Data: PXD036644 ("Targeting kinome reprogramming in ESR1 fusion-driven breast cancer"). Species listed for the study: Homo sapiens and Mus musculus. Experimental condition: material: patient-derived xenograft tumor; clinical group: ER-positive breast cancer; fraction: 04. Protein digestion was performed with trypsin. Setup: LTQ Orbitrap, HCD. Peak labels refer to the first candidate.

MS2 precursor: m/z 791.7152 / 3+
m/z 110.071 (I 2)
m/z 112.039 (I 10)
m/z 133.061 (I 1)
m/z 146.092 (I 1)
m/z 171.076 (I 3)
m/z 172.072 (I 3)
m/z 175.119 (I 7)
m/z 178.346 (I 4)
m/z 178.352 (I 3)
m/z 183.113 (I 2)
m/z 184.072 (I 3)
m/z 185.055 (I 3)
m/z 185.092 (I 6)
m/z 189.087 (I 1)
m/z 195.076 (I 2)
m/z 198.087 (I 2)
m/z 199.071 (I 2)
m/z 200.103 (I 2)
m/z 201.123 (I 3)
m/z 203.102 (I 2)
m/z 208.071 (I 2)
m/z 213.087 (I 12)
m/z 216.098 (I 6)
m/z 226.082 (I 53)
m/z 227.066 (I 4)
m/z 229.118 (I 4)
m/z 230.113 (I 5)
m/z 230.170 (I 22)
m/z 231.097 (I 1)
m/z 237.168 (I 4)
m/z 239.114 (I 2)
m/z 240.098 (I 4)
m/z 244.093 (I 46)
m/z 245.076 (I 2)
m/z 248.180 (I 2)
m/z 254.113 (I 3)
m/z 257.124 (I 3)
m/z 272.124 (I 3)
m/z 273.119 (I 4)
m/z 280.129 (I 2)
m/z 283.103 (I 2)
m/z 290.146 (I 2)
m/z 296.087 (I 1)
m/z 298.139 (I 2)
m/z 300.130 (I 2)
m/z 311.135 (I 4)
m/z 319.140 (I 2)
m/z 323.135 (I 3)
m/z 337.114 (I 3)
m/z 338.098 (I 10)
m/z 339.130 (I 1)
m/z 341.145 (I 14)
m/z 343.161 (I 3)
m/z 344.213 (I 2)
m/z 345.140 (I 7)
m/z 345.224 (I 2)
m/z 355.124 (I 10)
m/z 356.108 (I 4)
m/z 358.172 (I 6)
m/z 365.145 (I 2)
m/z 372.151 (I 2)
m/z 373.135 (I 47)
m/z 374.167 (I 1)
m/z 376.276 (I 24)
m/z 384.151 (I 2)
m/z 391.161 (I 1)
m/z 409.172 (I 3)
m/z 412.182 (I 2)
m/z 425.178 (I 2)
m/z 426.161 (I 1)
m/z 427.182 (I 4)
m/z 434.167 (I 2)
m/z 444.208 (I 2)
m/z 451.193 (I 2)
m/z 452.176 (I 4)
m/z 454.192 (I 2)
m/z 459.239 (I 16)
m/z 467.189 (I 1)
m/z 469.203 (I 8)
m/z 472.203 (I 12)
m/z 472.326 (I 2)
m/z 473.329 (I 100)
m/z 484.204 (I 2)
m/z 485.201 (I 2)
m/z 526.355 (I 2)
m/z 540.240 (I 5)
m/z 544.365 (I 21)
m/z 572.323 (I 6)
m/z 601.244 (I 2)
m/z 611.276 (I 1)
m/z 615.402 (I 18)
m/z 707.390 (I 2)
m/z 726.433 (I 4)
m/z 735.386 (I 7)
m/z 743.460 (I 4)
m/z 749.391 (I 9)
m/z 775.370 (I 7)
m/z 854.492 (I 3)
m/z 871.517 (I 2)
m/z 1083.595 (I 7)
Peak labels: 376.276 (y1), 473.329 (y2), 237.168 (y2^2), 544.365 (y3), 615.402 (y4), 743.460 (y5), 871.517 (y6), 1083.595 (y8), 244.093 (b2), 373.135 (b3), 472.203 (b4), 601.244 (b5), 526.355 (y3-H2O), 726.433 (y5-NH3), 854.492 (y6-NH3), 226.082 (b2-H2O), 227.066 (b2-NH3), 355.124 (b3-H2O), 356.108 (b3-NH3), 454.192 (b4-H2O), 216.098 (a2), 345.140 (a3), 444.208 (a4), 171.076 (int(TS-H2O)), 172.072 (int(NG)), 185.092 (int(PD-CO)), 189.087 (int(TS)), 200.103 (int(QA)), 201.123 (int(EV-CO)), 203.102 (int(TT)), 213.087 (int(PD)), 229.118 (int(EV)), 231.097 (int(ET)), 257.124 (int(QQ)), 273.119 (int(TNG)), 300.130 (int(NGQ)), 341.145 (int(QPD)), 343.161 (int(NEV)), 372.151 (int(DQQ)), 374.167 (int(TTNG)), 469.203 (int(QPDQ)), 540.240 (int(PDQQA)), 611.276 (int(PDQQAA)), 230.170 (cleaved tag)
Proposed sequence: [Acetyl]-SNEVETSTTNGQPDQQAAPK[TMT6plex] [99%]
Modified residues: acetylation on the N-terminus and a TMT 6/10/11-plex tag on K20; Chemical formula: C94[13C]4H158N27[15N]O40; Monoisotopic mass: 2372.1295 Da; Mass error: -2.4 ppm; Taxon: Mus musculus; Precursor neutral mass: 2372.124 Da; Stretches of unproven order: S1-N2, T6-Q12, P13-D14